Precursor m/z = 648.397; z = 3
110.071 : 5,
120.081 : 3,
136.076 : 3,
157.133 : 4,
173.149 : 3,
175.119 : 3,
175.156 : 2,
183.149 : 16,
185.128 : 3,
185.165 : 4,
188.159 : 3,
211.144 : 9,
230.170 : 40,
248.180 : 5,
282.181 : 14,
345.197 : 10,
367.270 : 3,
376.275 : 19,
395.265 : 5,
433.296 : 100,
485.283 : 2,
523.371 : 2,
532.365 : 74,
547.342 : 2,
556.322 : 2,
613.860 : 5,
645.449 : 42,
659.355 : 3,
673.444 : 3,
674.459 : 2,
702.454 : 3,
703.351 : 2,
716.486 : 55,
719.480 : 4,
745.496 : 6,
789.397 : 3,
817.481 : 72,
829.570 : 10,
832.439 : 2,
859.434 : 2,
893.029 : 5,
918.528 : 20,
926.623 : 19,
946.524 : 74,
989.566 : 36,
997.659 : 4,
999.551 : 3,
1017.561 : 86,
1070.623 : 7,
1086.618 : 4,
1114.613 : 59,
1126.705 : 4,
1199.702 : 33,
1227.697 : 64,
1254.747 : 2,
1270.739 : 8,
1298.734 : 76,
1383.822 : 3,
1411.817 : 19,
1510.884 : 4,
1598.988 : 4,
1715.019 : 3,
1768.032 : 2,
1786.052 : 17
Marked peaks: 433.296 is y2; 1017.561 is b5; 1298.734 is b8; 946.524 is b4; 532.365 is y3; 817.481 is b3; 1227.697 is b7; 1114.613 is b6; 716.486 is y5; 645.449 is y4; 230.170 is intact tag; 989.566 is a5; 1199.702 is a7; 918.528 is a4; 1411.817 is b9; 376.275 is y1; 926.623 is y7; 183.149 is int(PI-CO); 282.181 is int(API); 345.197 is b1; 829.570 is y6; 211.144 is int(PI); 1270.739 is a8; 395.265 is int(PIAL); 1126.705 is y9; 997.659 is y8; 1086.618 is a6; 1598.988 is y11; 157.133 is int(IA-CO); 1510.884 is b10; 185.128 is int(IA); 1383.822 is a9; 999.551 is b5-H2O; 702.454 is b2; 674.459 is a2
ID: (tmt)-DK(tmt)DEAPIALVGK(tmt)
ID confidence: 99%
Lower-ranked matches: nothing close
Formula: C79[13C]12H154N17[15N]3O25
Share of listed intensity explained: 90%
Bonds covered: 11 of 11
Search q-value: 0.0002
Residues the ladder does not order: none

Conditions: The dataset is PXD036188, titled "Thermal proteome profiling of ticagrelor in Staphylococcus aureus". The biological material was derived from Staphylococcus aureus. Sample details: tmt mix: ticagrelor doses and temperatures (2D thermal proteome profiling). The protein sample was treated with trypsin for digestion. MS/MS acquired on Q Exactive.